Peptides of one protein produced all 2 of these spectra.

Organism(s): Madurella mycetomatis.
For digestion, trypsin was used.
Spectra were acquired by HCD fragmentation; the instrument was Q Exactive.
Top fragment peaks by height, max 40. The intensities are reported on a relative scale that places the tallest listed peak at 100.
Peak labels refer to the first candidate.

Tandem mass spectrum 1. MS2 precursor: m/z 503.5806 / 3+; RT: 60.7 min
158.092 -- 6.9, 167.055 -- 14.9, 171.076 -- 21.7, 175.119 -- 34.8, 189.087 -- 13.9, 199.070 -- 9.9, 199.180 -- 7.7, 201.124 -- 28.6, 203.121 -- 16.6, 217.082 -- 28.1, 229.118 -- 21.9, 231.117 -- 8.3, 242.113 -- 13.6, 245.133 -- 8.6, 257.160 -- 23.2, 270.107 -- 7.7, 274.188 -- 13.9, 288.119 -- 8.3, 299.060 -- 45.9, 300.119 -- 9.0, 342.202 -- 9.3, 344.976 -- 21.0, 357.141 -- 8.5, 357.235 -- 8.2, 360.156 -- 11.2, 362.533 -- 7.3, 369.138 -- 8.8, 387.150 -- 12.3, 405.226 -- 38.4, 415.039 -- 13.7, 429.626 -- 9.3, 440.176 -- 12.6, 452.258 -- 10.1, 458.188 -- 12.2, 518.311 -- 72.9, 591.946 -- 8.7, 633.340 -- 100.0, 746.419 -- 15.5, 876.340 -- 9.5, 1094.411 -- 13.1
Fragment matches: 633.340: y5 | 518.311: y4 | 405.226: y3 | 175.119: y1 | 201.124: internal LD-28 | 217.082: b2 | 257.160: y2-17 | 229.118: internal LD | 203.121: y3^2 | 746.419: y6 | 189.087: a2 | 274.188: y2 | 387.150: b4-18 | 458.188: b5-18 | 360.156: internal DLM | 199.070: b2-18 | 342.202: internal LDL | 300.119: b3-18 | 245.133: internal LM | 231.117: internal MV | 288.119: internal ATD | 270.107: internal ATD-18 | 158.092: y1-17
Call: TDTSATDALDLMVR (very high)

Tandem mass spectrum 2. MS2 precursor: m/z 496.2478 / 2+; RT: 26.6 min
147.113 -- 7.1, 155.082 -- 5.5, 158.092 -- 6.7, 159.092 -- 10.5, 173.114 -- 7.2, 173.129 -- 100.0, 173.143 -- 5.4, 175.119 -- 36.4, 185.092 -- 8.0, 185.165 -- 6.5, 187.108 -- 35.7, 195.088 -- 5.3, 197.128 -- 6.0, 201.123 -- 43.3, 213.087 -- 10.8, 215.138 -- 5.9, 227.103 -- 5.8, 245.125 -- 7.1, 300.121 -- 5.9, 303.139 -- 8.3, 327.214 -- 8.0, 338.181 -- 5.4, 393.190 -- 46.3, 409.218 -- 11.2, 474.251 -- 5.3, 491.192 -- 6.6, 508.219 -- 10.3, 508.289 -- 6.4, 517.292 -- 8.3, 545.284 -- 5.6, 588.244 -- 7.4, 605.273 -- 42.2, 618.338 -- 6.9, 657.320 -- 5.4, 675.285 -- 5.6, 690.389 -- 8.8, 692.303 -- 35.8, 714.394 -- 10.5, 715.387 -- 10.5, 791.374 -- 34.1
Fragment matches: 173.129: a2 | 393.190: y3 | 201.123: b2 | 605.273: y5 | 175.119: y1 | 692.303: y6 | 187.108: internal VS | 791.374: y7 | 213.087: internal PD | 508.219: y4 | 303.139: y5^2 | 185.092: internal SP | 588.244: y5-17 | 245.125: y2-17 | 158.092: y1-17 | 491.192: y4-17 | 300.121: internal SPD | 675.285: y6-17
Call: SLVSPDMSR (very high)

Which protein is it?
Meiotically up-regulated gene 70 protein (MMYC01_205395, A0A175W073).

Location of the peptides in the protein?
TDTSATDALDLMVR (160-173), SLVSPDMSR (417-425).

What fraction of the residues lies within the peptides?
3% of the protein: 23 of 664 residues.